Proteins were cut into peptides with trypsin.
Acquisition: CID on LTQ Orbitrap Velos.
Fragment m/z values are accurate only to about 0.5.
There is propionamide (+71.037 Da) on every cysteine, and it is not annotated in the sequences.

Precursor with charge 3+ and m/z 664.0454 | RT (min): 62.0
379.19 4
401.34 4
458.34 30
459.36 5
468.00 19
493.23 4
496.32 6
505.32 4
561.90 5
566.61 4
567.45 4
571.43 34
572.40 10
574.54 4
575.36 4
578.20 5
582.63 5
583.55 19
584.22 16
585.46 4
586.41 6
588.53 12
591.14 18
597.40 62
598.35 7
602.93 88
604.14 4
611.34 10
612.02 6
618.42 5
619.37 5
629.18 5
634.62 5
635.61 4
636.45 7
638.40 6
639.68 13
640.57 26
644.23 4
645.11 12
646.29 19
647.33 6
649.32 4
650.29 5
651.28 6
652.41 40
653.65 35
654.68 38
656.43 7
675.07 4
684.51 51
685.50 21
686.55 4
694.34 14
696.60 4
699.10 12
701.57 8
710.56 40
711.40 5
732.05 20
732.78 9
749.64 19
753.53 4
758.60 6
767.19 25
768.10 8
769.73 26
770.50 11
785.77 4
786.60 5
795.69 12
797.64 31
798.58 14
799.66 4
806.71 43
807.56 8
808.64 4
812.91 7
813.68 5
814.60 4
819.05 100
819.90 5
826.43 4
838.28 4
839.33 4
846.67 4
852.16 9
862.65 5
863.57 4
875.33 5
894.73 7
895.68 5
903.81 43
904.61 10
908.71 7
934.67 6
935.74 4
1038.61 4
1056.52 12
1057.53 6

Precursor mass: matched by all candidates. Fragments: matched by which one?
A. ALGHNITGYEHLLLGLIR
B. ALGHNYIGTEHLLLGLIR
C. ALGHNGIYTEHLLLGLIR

Option B: ALGHNYIGTEHLLLGLIR.

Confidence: 99%
Peak identities: [(379.19, "b4"), (401.34, "y3"), (458.34, "y4"), (459.36, "y4 13C"), (493.23, "b5"), (571.43, "y5"), (572.40, "y5 13C"), (588.53, "b11-H2O²⁺"), (597.40, "b11²⁺"), (611.34, "y11²⁺"), (640.57, "y17³⁺"), (656.43, "b6"), (684.51, "y6"), (685.50, "y6 13C"), (710.56, "b13²⁺"), (749.64, "y13²⁺"), (767.19, "b14²⁺"), (795.69, "b15²⁺"), (797.64, "y7"), (798.58, "y7 13C"), (806.71, "y14²⁺"), (826.43, "b8"), (852.16, "b16²⁺"), (903.81, "y16²⁺"), (934.67, "y8"), (935.74, "y8 13C"), (1056.52, "b10"), (1057.53, "b10 13C")]